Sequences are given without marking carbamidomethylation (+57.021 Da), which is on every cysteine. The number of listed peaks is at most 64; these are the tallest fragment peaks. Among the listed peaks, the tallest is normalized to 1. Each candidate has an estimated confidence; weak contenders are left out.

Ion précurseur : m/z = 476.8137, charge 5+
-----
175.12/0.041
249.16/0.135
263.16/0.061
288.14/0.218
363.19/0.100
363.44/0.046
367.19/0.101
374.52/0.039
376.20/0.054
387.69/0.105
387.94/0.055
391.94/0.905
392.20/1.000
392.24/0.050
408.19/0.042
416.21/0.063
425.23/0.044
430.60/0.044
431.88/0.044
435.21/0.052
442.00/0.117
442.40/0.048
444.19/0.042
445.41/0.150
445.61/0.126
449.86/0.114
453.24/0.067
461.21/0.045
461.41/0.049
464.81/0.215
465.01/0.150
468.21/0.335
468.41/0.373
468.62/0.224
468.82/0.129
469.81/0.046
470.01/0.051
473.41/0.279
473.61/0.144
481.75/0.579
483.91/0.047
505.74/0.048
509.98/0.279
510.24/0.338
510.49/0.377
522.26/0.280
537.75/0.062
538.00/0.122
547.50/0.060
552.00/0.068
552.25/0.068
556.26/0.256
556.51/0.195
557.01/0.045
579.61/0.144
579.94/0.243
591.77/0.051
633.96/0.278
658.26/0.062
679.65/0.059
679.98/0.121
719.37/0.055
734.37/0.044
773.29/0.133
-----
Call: [+43.0058]-DGQHYGDDRHGHGGPPERHGR
P(correct): 0.99
Modified residues: carbamylation on the N-terminus
Chemical formula: C96H138N40O33
Calculated mass: 2379.0350 Da
Precursor mass error: -1.2 ppm
Intensity explained: 28%
Bond coverage: 12 of 20
Neutral mass: 2379.032 Da
Fragment ions:
- y9++, 481.75
- y14+++, 522.26
- parent-NH3^5, 473.41
- y17+++, 633.96
- y16+++ isotope, 579.94
- parent-NH3^5 isotope, 473.61
- y16+++, 579.61
- y18+++ isotope, 679.98
- y10+++, 367.19
- y8++, 453.24
- y7-NH3++, 416.21
- y4++, 263.16
- y18+++, 679.65
- y6++, 376.20
- y13+++, 483.91
- y12+++, 431.88
- y6-NH3, 734.37
- int. GDDR, 444.19
- y18^5, 408.19
- y1, 175.12

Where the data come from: This sample is of Homo sapiens origin. Experimental condition: strain: U2OS; treatment: untreated; time: 0 h; extract: His10-SUMO-2 conjugate purification (denaturing). Proteins were proteolysed with trypsin. Ions fragmented via HCD.